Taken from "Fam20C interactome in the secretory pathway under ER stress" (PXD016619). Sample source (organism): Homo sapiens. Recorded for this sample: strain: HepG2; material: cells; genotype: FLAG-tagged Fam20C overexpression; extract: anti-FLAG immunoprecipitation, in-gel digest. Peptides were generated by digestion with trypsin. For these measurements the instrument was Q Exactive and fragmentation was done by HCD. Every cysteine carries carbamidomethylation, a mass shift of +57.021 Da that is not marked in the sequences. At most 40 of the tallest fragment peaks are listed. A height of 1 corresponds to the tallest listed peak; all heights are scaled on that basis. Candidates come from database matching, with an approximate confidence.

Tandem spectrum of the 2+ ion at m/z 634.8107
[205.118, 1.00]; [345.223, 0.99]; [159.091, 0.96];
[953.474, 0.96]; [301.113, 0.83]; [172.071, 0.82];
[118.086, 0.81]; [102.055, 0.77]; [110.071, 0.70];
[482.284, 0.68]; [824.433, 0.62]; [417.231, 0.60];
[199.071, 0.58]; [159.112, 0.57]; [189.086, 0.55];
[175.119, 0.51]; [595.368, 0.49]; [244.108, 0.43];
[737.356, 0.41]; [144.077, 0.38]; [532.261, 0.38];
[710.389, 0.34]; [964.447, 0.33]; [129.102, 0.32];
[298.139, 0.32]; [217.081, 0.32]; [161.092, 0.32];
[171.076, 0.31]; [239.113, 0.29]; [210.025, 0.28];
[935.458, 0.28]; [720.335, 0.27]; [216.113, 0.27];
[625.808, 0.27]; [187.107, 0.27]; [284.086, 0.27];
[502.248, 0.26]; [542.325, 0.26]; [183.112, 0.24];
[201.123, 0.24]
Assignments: 205.118: y2, 301.113: b3, 172.071: b2, 118.086: y1, 102.055: imm E, 110.071: imm H, 737.356: b7, 144.077: a2, 532.261: y5, 720.335: b7-NH3, 625.808: precursor-H2O^2, 187.107: y2-H2O, 284.086: b3-NH3
Match: NGEVVHTPETSV
Confidence in the match: high
Molecular formula: C53H85N15O21
Mass error: +1.9 ppm
Share of listed intensity explained: 37%
Taxon: Homo sapiens
Observed mass: 1267.607 Da
Residues the ladder does not order: N1-G2, V4-T7, P8-T10